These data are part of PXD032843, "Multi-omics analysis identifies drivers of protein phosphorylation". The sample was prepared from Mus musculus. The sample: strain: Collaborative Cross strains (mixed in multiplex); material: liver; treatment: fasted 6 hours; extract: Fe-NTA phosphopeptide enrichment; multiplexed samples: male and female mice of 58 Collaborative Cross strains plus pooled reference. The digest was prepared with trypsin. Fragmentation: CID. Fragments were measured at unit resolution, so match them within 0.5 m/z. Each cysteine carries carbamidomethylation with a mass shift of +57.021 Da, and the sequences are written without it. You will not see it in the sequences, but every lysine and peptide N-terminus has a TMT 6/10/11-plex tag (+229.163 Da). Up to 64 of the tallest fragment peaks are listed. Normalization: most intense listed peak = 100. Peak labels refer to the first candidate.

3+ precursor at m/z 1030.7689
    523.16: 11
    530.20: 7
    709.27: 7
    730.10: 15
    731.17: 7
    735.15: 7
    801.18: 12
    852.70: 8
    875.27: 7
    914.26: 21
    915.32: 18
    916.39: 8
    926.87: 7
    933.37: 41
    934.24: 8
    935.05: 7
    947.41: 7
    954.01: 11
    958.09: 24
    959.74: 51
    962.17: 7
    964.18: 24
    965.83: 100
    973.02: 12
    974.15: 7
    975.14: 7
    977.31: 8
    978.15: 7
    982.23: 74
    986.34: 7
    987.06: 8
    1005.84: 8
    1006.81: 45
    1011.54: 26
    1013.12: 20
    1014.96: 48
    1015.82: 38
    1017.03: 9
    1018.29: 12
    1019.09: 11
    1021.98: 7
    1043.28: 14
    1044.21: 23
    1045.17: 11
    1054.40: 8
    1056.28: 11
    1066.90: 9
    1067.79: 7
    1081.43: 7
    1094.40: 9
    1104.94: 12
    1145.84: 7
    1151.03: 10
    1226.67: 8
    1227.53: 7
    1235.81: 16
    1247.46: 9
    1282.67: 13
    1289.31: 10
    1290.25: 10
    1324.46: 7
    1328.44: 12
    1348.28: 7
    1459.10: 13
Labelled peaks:
- 523.16: y4
- 530.20: b3
- 709.27: y6
- 730.10: b5
- 731.17: b5 isotope
- 801.18: b6
- 914.26: b7
- 933.37: y8
- 934.24: y8 isotope
- 958.09: b15^2+
- 964.18: y9-98
- 965.83: b16-98^2+
- 975.14: y17-98^2+
- 1005.84: b16-18^2+
- 1014.96: b16^2+
- 1043.28: b8
- 1044.21: y9-18
- 1045.17: y9-18 isotope
- 1235.81: b21-98^2+
- 1247.46: b10
- 1289.31: y11
- 1290.25: y11 isotope
Candidate peptides:
  GQDTVAIEGFT[Phospho]DEENIES[Phospho]GGEGQYR - probable
Mods: phosphorylation on T11 and phosphorylation on S18
Mass error: +3.4 ppm
Matched intensity: 43%
Bond coverage: 12 of 24
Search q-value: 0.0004
Source protein: Glutamine and serine-rich protein 1 (Qser1, A0A338P6K9)
Position in protein: 1384-1408
Observed mass: 3089.285 Da
Order not shown by the fragments: G1-D3, T4-V5, G9-F10, T11-E14, S18-G19, G20-E21, G22-R25